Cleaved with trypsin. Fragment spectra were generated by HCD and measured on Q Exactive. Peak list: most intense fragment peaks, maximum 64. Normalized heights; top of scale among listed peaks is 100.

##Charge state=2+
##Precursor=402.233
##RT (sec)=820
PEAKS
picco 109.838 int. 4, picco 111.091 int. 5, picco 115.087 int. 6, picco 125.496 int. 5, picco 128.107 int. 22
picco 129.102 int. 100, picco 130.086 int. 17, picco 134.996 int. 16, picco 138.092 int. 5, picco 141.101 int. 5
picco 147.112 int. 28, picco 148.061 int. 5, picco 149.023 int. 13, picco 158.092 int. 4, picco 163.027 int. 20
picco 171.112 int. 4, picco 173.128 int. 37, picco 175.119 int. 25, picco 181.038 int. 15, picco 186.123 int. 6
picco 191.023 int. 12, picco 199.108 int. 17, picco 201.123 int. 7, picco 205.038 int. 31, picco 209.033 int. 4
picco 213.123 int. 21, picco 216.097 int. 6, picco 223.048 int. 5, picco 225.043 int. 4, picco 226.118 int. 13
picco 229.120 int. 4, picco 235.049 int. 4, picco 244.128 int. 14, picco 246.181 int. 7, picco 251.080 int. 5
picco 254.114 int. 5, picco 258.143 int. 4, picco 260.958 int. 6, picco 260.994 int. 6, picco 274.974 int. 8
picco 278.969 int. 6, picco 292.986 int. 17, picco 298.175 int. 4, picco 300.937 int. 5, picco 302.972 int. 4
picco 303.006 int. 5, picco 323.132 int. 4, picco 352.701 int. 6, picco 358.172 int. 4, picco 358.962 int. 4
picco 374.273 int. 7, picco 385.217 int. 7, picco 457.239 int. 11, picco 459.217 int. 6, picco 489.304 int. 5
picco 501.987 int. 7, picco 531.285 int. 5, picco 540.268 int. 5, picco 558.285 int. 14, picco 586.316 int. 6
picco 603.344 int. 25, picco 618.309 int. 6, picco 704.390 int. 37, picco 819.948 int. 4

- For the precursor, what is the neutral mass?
  First m/z − 1.00728, then × 2: 802.451 Da.

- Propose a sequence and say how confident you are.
  VTNDKVK (very high, 99%)

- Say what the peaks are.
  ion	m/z
y1-H2O	129.10
y1-NH3	130.09
y1	147.11
a2	173.13
b2	201.12
y2	246.18
y6++	352.70
NDK internal	358.17
y3	374.27
NDKV internal	457.24
TNDK internal	459.22
y4	489.30
b5	558.29
y5-NH3	586.32
y5	603.34
y6	704.39

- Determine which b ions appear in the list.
  b2 and b5.

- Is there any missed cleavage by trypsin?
  Cleavage was missed after K5, for a total of 1.